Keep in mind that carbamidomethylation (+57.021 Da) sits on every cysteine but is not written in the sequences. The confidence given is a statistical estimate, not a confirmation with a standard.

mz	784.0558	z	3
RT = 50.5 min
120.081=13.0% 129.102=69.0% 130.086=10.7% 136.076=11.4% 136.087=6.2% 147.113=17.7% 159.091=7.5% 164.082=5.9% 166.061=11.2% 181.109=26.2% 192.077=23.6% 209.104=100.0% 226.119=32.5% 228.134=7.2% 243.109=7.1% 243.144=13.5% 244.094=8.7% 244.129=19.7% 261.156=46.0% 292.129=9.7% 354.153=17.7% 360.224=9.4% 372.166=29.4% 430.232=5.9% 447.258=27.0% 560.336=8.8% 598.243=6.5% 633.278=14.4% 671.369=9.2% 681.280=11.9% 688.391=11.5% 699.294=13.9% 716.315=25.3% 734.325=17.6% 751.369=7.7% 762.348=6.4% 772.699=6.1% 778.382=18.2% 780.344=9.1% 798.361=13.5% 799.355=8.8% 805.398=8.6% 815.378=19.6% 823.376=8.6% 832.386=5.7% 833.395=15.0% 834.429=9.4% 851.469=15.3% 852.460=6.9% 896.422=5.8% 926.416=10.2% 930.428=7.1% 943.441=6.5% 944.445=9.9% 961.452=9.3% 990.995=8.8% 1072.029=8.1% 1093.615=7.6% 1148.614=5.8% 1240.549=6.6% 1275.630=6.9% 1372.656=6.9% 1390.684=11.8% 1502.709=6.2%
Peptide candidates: no reliable match
Precursor neutral mass: 2349.146 Da

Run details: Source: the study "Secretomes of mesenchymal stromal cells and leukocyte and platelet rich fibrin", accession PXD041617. Source species: Homo sapiens. Sample conditions: material: L-PRF conditioned medium; extract: conditioned medium, 3 kDa ultrafiltration. Digested with trypsin. How were the spectra acquired? On LTQ Orbitrap Elite, using HCD.